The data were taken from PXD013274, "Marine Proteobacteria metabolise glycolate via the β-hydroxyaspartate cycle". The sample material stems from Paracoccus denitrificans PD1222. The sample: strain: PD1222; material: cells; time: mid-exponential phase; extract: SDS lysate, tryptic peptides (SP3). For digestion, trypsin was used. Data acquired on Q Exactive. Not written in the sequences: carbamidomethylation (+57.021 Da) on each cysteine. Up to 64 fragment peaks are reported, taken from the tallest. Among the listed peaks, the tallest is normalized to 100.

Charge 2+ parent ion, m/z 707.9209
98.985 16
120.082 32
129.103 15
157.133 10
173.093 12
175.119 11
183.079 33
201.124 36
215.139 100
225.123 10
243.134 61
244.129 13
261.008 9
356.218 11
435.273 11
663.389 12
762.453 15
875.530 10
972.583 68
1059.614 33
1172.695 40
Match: EIISPLVLDFLR
Certainty: 99%
Modified residues: none | Calculated mass: 1413.8232 Da | Precursor mass error: +2.9 ppm | Matched intensity: 81% | Cleavages seen: 8 of 11 | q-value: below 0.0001 | Source protein: Transcriptional regulator, LysR family (Pden_4575, A1BAU4) | Residues: 129-140 | Residues the ladder does not order: E1-I2, L8-D9, F10-L11
Annotation: y1 175.119; y3 435.273; y5 663.389; y6 762.453; y7 875.530; y8 972.583; y9 1059.614; y10 1172.695; b2 243.134; b3 356.218; b2-H2O 225.123; a2 215.139; int IS 201.124; imm(F) 120.082